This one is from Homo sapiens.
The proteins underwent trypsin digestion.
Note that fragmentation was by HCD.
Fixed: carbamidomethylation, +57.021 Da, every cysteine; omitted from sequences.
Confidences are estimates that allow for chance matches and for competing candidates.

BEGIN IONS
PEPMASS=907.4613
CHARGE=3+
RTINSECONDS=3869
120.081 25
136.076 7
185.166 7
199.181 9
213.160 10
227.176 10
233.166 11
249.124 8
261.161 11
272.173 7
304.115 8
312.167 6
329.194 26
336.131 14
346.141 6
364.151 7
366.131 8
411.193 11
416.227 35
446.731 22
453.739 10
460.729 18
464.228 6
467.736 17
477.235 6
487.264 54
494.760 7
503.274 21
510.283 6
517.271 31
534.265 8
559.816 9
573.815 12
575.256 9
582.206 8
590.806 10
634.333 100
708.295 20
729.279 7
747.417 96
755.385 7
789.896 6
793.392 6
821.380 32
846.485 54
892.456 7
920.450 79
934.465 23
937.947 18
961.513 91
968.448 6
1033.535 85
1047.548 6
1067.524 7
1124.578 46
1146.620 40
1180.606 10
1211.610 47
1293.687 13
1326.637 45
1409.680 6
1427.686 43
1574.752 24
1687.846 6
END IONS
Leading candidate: [Acetyl]-HADKEDLVILFADSYDVLFASGPR
Assignment confidence: high, 90%
Competing matches: n/a
Modifications: acetylation on the N-terminus
Monoisotopic mass: 2719.3493 Da
Error: +4.7 ppm
Backbone bonds with an ion: 11 of 23
Protein: Procollagen-lysine,2-oxoglutarate 5-dioxygenase 1 (PLOD1, Q02809)
Residues: 88-111
Taxon: Homo sapiens
Ions assigned:
ion	m/z
y6	634.33
y7	747.42
y9	961.51
y5	487.26
y8	846.49
y11	1211.61
y10	1124.58
y12	1326.64
y4	416.23
y3	329.19
immonium F	120.08
b16^2	937.95
int LF	261.16
int LF-28	233.17
int LV	213.16
int IL	227.18
int IL-28	199.18
int DSY	366.13
immonium Y	136.08
y2	272.17
int LV-28	185.17
b13^2	755.39
y3-17	312.17
b14-18^2	789.90